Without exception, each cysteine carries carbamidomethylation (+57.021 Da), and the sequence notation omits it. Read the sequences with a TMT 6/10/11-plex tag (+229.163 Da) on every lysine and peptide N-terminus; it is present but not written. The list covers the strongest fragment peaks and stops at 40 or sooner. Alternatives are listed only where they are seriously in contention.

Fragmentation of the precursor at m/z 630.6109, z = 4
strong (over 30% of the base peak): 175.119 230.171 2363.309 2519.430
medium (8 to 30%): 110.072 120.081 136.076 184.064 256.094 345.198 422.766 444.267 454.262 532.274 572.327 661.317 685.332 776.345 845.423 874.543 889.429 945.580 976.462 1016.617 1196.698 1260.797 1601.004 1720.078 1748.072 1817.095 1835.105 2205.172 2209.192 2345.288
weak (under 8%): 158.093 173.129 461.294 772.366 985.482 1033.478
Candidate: GKTEAAIKNFSPYYSR
Confidence in the match: firm
Elemental formula: C107[13C]12H186N25[15N]3O31; Calculated monoisotopic mass: 2518.4152 Da; Precursor error: -0.3 ppm; Bond coverage: 8 of 15; Protein: Protein Niban 1 (NIBAN1, Q9BZQ8); Protein's organism: Homo sapiens; Neutral mass: 2518.414 Da
Annotation: 120.081 F immonium, 136.076 Y immonium, 158.093 y1-NH3, 175.119 y1, 230.171 cleaved tag, 685.332 y5, 772.366 y6, 874.543 b4, 945.580 b5, 1016.617 b6, 1033.478 y8, 1601.004 b9, 1720.078 a10, 1748.072 b10, 1817.095 b11-H2O, 1835.105 b11, 2519.430 prec

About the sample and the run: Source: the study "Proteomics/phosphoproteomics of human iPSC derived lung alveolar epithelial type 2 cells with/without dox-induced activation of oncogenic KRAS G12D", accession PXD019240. This one is from Homo sapiens. Conditions of this sample: strain: iPSC line with NKX2-1 GFP and SFTPC tdTomato reporters; material: iPSC-derived alveolar epithelial type 2 cells; genotype: doxycycline-inducible KRAS G12D in AAVS1; extract: whole proteome; tmt mix: doxycycline vs vehicle. The enzyme used for digestion was trypsin. Measured on Q Exactive HF-X. These are deconvoluted peaks, so an ion of higher charge, the precursor included, can appear at its 1+ m/z.